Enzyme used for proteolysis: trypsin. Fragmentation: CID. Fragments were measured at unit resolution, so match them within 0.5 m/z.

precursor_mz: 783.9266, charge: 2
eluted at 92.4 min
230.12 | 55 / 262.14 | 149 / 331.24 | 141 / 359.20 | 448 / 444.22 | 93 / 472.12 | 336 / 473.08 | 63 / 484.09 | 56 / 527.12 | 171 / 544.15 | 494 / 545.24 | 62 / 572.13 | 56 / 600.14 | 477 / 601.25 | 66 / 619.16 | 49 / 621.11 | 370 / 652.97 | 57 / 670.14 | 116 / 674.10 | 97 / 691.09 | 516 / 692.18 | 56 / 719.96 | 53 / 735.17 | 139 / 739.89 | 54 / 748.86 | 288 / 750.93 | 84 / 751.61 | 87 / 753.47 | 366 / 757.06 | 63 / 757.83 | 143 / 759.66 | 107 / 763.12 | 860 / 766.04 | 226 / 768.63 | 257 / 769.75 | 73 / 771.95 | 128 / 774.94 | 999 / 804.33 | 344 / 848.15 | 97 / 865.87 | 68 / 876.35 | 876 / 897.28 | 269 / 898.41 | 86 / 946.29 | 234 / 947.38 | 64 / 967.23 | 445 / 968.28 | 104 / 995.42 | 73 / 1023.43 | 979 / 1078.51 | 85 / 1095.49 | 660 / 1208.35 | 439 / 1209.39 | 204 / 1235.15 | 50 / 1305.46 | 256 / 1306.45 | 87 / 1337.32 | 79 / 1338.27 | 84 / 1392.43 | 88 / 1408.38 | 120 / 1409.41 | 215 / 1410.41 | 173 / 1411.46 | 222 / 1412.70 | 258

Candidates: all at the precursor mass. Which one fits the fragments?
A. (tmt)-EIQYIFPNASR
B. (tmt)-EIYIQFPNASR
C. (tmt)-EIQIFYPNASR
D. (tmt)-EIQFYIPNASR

Result: A, (tmt)-EIQYIFPNASR.

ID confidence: 99%
Labelled peaks: 262.14 (y2) | 331.24 (a1) | 359.20 (b1) | 444.22 (a2) | 472.12 (b2) | 473.08 (b2 iso1) | 484.09 (y8^2+) | 527.12 (y5-NH3) | 544.15 (y5) | 545.24 (y5 iso1) | 572.13 (a3) | 600.14 (b3) | 601.25 (b3 iso1) | 674.10 (y6-NH3) | 691.09 (y6) | 692.18 (y6 iso1) | 735.17 (a4) | 763.12 (b4) | 774.94 (parent-H2O^2+) | 804.33 (y7) | 876.35 (b5) | 967.23 (y8) | 968.28 (y8 iso1) | 995.42 (a6) | 1023.43 (b6) | 1095.49 (y9) | 1208.35 (y10) | 1209.39 (y10 iso1) | 1305.46 (b9) | 1306.45 (b9 iso1) | 1392.43 (b10)